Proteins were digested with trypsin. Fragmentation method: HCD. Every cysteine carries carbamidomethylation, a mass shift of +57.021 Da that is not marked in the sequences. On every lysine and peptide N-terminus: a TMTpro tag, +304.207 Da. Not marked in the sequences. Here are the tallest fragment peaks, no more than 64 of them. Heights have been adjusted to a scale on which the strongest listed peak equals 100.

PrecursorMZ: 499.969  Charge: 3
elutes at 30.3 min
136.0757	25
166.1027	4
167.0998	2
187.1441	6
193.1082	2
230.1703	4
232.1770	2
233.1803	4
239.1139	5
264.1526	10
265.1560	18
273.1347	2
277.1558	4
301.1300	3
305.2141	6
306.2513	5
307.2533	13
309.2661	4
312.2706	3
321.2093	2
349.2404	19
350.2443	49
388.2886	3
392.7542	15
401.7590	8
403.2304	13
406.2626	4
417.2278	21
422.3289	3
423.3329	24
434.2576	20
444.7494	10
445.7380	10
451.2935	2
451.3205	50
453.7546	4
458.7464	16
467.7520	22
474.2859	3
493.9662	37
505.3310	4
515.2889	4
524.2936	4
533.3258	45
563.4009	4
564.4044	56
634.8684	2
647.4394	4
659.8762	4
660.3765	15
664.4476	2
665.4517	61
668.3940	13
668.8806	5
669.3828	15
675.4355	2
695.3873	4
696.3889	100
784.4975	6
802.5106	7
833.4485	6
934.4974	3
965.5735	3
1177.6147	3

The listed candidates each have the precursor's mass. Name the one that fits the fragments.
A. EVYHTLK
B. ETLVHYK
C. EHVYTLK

Result: A, EVYHTLK.

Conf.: 99%
Marked peaks: 451.3205 (y1) | 564.4044 (y2) | 665.4517 (y3) | 802.5106 (y4) | 401.7590 (y4^2) | 965.5735 (y5) | 434.2576 (b1) | 533.3258 (b2) | 696.3889 (b3) | 833.4485 (b4) | 417.2278 (b4^2) | 934.4974 (b5) | 467.7520 (b5^2) | 524.2936 (b6^2) | 647.4394 (y3-18) | 784.4975 (y4-18) | 392.7542 (y4-18^2) | 474.2859 (y5-18^2) | 458.7464 (b5-18^2) | 515.2889 (b6-18^2) | 406.2626 (a1) | 505.3310 (a2) | 668.3940 (a3) | 493.9662 (p-18^3) | 239.1139 (int(HT)) | 273.1347 (int(YH-28)) | 301.1300 (int(YH)) | 136.0757 (Y immonium) | 305.2141 (tag ion)